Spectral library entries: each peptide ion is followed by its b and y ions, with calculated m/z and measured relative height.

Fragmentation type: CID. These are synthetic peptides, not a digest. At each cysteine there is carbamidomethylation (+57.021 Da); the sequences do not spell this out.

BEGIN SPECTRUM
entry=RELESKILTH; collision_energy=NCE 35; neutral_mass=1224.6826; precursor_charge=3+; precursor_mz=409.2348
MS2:
129.0659 9 [y2 2+]
156.0768 18 [y1]
242.1499 4 [y4 2+]
257.1244 9 [y2]
286.1510 3 [b2]
306.1974 4 [y5 2+]
349.7134 100 [y6 2+]
370.2085 17 [y3]
372.2060 2 [b6 2+]
399.2350 8 [b3]
428.7480 7 [b7 2+]
470.7767 4 [y8 2+]
483.2926 33 [y4]
485.2900 4 [b8 2+]
528.2776 63 [b4]
535.8138 7 [b9 2+]
611.3875 1 [y5]
615.3097 13 [b5]
698.4196 2 [y6]
743.4046 5 [b6]
END SPECTRUM

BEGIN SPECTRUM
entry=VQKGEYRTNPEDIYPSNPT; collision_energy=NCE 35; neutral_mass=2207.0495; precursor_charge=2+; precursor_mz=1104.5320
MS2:
331.1612 1 [y3]
515.2460 40 [y5]
542.2933 2 [b5]
678.3093 25 [y6]
705.3566 1 [b6]
709.3389 2 [b12 2+]
765.8810 3 [b13 2+]
791.3934 8 [y7]
833.8890 3 [y14 2+]
847.4127 24 [b14 2+]
861.4577 5 [b7]
895.9390 5 [b15 2+]
906.4203 3 [y8]
939.4550 7 [b16 2+]
962.5054 4 [b8]
990.9685 18 [y17 2+]
996.4765 92 [b17 2+]
1035.4629 1 [y9]
1045.0029 11 [b18 2+]
1054.9978 2 [y18 2+]
1076.5483 22 [b9]
1132.5157 9 [y10]
1173.6011 2 [b10]
1302.6437 12 [b11]
1417.6707 51 [b12]
1503.7074 3 [y13]
1530.7546 47 [b13]
1666.7708 7 [y14]
1693.8180 100 [b14]
1852.8348 6 [y16]
1877.9028 1 [b16]
1980.9298 2 [y17]
1991.9458 4 [b17]
END SPECTRUM

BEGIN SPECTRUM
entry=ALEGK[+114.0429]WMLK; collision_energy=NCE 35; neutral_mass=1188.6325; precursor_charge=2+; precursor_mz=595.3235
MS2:
185.1284 18 [b2]
260.1969 17 [y2]
314.1711 9 [b3]
371.1925 4 [b4]
391.2374 23 [y3]
410.2309 2 [y5 2+]
438.7416 4 [y6 2+]
465.7287 10 [b7 2+]
503.2629 76 [y7 2+]
522.2708 4 [b8 2+]
559.8050 32 [y8 2+]
577.3167 74 [y4]
613.3304 28 [b5]
799.4097 18 [b6]
819.4545 16 [y5]
876.4760 100 [y6]
930.4502 29 [b7]
1005.5186 83 [y7]
1043.5343 52 [b8]
END SPECTRUM